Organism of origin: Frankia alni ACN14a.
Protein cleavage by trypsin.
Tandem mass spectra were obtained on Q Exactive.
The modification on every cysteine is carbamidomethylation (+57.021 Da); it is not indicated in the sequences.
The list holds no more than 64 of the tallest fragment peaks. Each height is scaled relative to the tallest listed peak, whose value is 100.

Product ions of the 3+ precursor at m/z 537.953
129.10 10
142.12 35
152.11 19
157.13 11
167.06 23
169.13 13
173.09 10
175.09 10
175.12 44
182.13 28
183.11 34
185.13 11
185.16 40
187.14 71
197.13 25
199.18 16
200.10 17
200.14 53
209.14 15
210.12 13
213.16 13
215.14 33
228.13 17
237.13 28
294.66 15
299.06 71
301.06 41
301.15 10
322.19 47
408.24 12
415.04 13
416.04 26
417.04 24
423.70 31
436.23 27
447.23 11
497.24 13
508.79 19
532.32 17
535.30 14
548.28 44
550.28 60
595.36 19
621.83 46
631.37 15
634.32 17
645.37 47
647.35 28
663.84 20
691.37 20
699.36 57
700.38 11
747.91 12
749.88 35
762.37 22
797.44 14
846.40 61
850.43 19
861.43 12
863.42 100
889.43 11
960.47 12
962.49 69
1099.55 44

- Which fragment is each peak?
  {"int TA": 173.09, "y1": 175.12, "a2": 187.14, "b2-H2O": 197.13, "int AGA": 200.10, "int VH-CO": 209.14, "b2": 215.14, "int GAV": 228.13, "int VH": 237.13, "int TAGA": 301.15, "y8-NH3^2+": 423.70, "y4": 447.23, "y5": 548.28, "y10^2+": 550.28, "y6": 647.35, "y13^2+": 663.84, "y14^2+": 699.36, "y15^2+": 749.88, "y7": 762.37, "y8-NH3": 846.40, "y8": 863.42, "y9": 962.49, "y10": 1099.55}

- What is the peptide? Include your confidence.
  LTAGAVHVTDVTNASR
ID confidence: very strong, 99%
Could also be: none

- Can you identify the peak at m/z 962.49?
  m/z 962.49 is y9: the last 9 residues (VTDVTNASR), charge 1+.

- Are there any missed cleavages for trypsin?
  No, none.